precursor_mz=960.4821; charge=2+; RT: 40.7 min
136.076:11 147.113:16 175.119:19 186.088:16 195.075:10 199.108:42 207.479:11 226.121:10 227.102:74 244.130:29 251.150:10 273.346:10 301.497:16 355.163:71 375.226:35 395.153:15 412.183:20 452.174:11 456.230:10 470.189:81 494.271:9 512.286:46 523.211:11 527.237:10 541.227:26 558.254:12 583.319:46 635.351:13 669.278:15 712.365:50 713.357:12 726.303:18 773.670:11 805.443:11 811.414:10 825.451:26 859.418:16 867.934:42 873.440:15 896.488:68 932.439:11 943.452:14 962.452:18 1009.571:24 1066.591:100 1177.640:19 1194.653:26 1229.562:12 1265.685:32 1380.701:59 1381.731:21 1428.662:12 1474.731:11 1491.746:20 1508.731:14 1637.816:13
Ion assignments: 1066.591 (y10); 470.189 (int(PEQD)); 227.102 (int(PE)); 355.163 (int(PEQ)); 896.488 (y8); 1380.701 (y13); 712.365 (y6); 583.319 (y5); 512.286 (y4); 199.108 (int(PE-CO)); 867.934 (y16++); 375.226 (y3); 1265.685 (y12); 244.130 (y2-H2O); 1194.653 (y11); 825.451 (y7); 541.227 (int(PEQDA)); 1009.571 (y9); 412.183 (b4); 1491.746 (y14-NH3); 1177.640 (y11-NH3); 726.303 (b7); 186.088 (b2); 147.113 (y1); 859.418 (y16-NH3++); 395.153 (b4-NH3); 1637.816 (y15); 523.211 (b5-NH3); 251.150 (int(HL)); 494.271 (y4-H2O)
Matches:
1) ANPEQDAQGIAIEAHLDK 99%
Elemental formula: C81H130N24O30
Theoretical neutral mass: 1918.9385 Da
Precursor error: +5.8 ppm
Explained intensity: 76%
Cleavages seen: 15 of 17
Protein match: Translation initiation factor IF-2 (infB, A0ABY6IDD9)
Measured neutral mass: 1918.950 Da
Residues the ladder does not order: A1-N2, L16-D17

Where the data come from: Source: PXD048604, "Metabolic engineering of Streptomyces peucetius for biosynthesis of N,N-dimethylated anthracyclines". The analysed material came from Streptomyces peucetius subsp. caesius. Protein digestion was performed with trypsin. Data were collected with HCD fragmentation on Q Exactive HF.